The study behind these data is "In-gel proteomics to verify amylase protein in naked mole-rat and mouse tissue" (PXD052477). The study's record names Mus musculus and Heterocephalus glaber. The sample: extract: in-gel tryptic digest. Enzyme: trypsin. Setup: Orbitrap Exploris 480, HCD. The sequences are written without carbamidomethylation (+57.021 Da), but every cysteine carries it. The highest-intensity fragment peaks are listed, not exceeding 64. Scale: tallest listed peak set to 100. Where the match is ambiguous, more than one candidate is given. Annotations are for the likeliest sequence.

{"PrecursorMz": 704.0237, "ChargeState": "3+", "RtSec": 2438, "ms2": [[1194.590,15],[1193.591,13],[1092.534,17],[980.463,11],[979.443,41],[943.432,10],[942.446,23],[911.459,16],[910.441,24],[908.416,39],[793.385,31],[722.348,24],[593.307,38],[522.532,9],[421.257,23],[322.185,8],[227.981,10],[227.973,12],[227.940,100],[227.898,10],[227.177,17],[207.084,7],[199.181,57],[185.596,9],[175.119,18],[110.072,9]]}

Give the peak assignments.
y1 175.119, a2 199.181, b2 227.177, y2 322.185, y3 421.257, y5 593.307, y6 722.348, y7 793.385, y8 908.416, y17-CH4SO 2+ 910.441, y17 2+ 942.446, y9 979.443, y10 1092.534, y11 1193.591, y11 isotope 1194.590

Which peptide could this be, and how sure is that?
LITM(+15.99)EQGKTLADAEGDVFR (99%)